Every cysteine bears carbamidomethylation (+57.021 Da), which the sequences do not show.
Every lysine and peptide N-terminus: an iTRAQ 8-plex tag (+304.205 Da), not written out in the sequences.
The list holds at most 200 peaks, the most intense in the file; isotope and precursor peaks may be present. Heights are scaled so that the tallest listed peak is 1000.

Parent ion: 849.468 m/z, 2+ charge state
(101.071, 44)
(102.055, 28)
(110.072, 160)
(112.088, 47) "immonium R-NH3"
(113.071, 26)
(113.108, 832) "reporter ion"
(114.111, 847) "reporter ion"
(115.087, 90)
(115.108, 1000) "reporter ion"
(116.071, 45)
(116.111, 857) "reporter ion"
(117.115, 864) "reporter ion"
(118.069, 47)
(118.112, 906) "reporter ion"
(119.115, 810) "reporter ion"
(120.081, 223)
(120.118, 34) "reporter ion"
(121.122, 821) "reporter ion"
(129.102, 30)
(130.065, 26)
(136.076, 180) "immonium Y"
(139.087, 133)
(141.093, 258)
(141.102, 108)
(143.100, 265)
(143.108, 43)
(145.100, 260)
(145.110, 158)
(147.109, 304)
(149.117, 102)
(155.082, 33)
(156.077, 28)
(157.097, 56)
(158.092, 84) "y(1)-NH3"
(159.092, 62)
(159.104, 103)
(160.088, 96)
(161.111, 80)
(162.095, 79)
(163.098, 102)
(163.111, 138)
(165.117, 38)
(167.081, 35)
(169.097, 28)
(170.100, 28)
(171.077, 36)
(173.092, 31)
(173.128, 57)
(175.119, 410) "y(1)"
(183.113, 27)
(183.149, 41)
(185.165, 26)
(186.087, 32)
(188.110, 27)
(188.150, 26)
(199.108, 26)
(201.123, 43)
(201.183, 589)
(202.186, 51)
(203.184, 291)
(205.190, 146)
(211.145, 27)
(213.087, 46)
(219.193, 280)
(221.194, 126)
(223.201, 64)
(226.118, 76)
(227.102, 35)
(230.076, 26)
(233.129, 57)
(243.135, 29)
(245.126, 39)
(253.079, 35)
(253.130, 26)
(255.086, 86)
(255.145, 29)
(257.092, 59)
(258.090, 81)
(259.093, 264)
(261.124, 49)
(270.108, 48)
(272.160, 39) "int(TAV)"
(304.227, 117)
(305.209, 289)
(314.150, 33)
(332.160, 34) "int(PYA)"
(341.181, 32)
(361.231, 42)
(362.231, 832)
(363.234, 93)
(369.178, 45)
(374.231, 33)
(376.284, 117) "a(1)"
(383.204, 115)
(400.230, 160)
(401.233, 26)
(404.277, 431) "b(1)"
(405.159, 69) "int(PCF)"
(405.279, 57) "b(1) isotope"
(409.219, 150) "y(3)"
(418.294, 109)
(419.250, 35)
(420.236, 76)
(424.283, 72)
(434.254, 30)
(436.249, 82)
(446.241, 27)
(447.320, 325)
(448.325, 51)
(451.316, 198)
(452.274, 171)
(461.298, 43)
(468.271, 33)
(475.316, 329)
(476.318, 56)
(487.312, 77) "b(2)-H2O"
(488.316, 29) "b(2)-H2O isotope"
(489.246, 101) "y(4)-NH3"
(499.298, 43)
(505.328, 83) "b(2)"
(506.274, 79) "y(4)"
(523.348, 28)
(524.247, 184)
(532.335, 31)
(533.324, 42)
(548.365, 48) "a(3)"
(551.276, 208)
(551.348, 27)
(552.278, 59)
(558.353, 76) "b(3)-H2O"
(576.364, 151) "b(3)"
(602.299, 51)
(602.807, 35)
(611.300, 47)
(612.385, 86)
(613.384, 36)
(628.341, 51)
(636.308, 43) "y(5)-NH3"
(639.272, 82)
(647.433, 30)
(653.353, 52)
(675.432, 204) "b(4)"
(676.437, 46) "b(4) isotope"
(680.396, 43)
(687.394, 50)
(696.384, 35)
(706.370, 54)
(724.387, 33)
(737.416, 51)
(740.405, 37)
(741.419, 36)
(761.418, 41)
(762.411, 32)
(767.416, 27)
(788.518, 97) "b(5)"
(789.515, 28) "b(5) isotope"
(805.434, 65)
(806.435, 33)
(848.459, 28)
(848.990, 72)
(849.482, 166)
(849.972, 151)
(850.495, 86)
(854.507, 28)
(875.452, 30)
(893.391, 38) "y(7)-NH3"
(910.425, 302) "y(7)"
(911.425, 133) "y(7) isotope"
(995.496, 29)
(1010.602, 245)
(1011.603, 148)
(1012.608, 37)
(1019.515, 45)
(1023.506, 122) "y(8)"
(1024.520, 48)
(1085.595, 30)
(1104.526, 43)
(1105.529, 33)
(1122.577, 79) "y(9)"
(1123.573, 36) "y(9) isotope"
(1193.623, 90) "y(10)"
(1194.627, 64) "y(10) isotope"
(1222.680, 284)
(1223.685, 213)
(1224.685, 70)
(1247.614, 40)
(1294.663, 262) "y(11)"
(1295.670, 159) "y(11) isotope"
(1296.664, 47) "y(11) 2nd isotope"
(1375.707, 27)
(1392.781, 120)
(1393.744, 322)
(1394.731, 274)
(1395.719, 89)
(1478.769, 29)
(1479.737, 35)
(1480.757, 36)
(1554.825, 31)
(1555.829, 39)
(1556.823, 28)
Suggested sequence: VTAVIPCFPYAR
Reliability: near certain
Modifications: only the fixed ones
Monoisotopic mass: 1696.9278 Da
Explained intensity: 44%
Cleavages seen: 8 of 11
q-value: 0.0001
Neutral mass: 1696.921 Da

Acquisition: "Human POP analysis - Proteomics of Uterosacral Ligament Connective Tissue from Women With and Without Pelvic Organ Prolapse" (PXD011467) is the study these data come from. Sample source (organism): Homo sapiens. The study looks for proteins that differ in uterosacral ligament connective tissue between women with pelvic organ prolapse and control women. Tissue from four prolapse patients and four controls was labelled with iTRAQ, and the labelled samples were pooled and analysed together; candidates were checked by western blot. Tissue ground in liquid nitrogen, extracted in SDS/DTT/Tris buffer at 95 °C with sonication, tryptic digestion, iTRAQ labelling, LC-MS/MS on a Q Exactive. The sample: material: uterosacral ligament connective tissue. Digested with trypsin. Data acquired on Q Exactive.